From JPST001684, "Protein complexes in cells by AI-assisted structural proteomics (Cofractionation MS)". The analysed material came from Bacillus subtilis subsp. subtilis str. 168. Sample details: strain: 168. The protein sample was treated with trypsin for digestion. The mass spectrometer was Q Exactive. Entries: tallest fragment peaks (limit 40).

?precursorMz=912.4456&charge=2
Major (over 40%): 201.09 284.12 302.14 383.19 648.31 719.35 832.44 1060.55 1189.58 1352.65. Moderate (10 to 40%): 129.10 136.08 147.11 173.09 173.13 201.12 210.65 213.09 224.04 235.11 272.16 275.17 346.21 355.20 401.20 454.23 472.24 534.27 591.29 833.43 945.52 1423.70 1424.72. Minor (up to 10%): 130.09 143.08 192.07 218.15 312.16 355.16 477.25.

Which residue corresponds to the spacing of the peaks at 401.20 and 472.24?
The separation is 71.04, consistent with alanine (A) at residue mass 71.04.

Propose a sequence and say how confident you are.
AETVAYEDLLAGGGMAGAK, probability 99%

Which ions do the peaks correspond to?
y1 +K 147.11 | y2 +A 218.15 | y3 +G 275.17 | y4 +A 346.21 | y5 +M 477.25 | y6 +G 534.27 | y7 +G 591.29 | y8 +G 648.31 | y9 +A 719.35 | y10 +L 832.44 | y11 +L 945.52 | y12 +D 1060.55 | y13 +E 1189.58 | y14 +Y 1352.65 | y15 +A 1423.70 | b2 +AE 201.09 | b3 +T 302.14 | b4 +V 401.20 | b5 +A 472.24 | y1-H2O 129.10 | y1-NH3 130.09 | y2-NH3 201.12 | b3-H2O 284.12 | b4-H2O 383.19 | b5-H2O 454.23 | a2 173.09 | internal AY 235.11 | internal TVA 272.16 | imm(Y) 136.08

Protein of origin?
Ribosome-binding ATPase YchF (ychF, P37518), residues 322 to 340.

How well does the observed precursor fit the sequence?
Against the calculated m/z of 912.4458, the error is -0.3 ppm.